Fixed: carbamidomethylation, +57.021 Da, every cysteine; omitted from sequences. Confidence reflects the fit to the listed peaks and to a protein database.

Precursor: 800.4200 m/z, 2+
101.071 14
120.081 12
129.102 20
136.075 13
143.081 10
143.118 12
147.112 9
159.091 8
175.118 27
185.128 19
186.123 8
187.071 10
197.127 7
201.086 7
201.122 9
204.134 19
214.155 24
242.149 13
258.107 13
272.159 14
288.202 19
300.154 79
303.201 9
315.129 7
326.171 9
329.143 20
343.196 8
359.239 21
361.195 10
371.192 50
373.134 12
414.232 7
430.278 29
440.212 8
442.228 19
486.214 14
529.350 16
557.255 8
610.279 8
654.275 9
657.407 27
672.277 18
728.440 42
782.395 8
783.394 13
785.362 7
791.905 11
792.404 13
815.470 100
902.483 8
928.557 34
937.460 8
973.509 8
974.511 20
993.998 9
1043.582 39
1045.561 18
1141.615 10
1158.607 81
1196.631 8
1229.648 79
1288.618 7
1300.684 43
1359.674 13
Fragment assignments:
175.118	y1
288.202	y2
359.239	y3
430.278	y4
529.350	y5
657.407	y6
728.440	y7
815.470	y8
928.557	y9
1043.582	y10
1158.607	y11
1229.648	y12
1300.684	y13
187.071	b2
300.154	b3
371.192	b4
442.228	b5
557.255	b6
672.277	b7
785.362	b8
654.275	b7-H2O
272.159	a3
343.196	a4
414.232	a5
791.905	p-NH3 2+
143.081	int. AA
185.128	int. IA
201.122	int. LS
242.149	int. VAA
258.107	int. AAD
373.134	int. AADD
101.071	immonium Q
792.404	p-NH3 2+ 13C
Proposed sequence: ADIAADDLSAQVAALR - 99%
Mods: none; Calculated mass: 1598.8264 Da; Cleavages seen: 14 of 15; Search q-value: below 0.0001; Neutral mass: 1598.825 Da; Order not shown by the fragments: A1-D2

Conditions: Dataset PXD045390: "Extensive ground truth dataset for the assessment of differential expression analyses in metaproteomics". Proteins were subjected to digestion with trypsin. These are HCD spectra acquired on Orbitrap Exploris 480.